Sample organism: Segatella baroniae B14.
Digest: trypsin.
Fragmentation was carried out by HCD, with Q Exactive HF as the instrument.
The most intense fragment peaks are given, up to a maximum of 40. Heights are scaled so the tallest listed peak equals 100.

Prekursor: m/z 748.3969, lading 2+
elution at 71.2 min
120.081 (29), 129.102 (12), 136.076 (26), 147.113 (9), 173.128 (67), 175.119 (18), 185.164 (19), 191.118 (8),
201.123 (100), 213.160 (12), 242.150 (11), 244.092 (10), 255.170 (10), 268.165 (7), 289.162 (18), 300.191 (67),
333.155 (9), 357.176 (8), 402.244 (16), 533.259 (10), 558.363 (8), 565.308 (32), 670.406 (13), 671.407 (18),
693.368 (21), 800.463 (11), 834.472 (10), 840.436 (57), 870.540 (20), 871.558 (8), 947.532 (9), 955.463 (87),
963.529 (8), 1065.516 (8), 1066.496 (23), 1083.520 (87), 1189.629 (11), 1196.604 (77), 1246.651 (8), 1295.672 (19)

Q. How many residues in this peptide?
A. It contains 12 residues.

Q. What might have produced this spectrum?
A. SLVLQDFQYINR (confidence 0.99)

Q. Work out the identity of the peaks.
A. 201.123 b2; 1083.520 y8; 955.463 y7; 1196.604 y9; 173.128 a2; 300.191 b3; 840.436 y6; 565.308 y4; 120.081 Imm-F; 136.076 Imm-Y; 1066.496 y8-NH3; 693.368 y5; 1295.672 y10; 185.164 int LV-CO; 175.119 y1; 289.162 y2; 402.244 y3; 213.160 int LV; 1189.629 b10-H2O; 242.150 int LQ; 244.092 int QD; 533.259 y8-H2O^2; 357.176 int LQD; 1065.516 y8-H2O